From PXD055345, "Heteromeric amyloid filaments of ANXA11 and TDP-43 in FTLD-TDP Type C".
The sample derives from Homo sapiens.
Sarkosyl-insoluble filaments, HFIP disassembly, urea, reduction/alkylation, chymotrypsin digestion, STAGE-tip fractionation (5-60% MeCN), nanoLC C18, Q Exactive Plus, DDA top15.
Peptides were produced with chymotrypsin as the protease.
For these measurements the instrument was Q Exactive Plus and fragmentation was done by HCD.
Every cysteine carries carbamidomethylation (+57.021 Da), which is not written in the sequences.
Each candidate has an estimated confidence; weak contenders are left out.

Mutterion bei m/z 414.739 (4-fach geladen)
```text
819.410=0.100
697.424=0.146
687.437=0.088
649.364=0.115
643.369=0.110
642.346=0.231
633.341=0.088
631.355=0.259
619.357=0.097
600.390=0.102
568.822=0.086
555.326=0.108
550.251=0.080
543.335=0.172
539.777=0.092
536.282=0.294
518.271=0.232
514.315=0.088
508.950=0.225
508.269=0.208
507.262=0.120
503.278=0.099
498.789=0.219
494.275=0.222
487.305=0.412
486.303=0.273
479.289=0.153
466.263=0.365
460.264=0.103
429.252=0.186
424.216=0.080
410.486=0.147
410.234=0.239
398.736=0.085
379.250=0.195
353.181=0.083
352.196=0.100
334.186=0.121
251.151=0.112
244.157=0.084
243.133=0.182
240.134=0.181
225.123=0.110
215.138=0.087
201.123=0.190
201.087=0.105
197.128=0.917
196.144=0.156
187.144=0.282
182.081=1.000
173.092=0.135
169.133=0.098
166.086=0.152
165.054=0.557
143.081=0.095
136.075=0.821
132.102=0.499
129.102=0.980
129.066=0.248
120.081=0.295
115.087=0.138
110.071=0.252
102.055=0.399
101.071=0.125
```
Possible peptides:
1) QIEAEKAELRVKEL (90%)
Modified residues: none
Calculated mass: 1654.9254 Da
Intensity explained: 20%
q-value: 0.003
Protein: NADH dehydrogenase [ubiquinone] 1 beta subcomplex subunit 5, mitochondrial (NDUFB5, O43674)
Residues: 141-154
Neutral mass: 1654.927 Da
Assigned peaks: y1 132.10, Imm-E 102.06, p-H2O++++ 410.23, b13+++ 508.95, y6++ 379.25, y11+++ 429.25, y2-H2O 243.13, y9++ 543.34, y8++ 479.29, p-H2O++++ isotope 410.49, a1 101.07, b2-NH3 225.12, b3-H2O 353.18, b4-H2O 424.22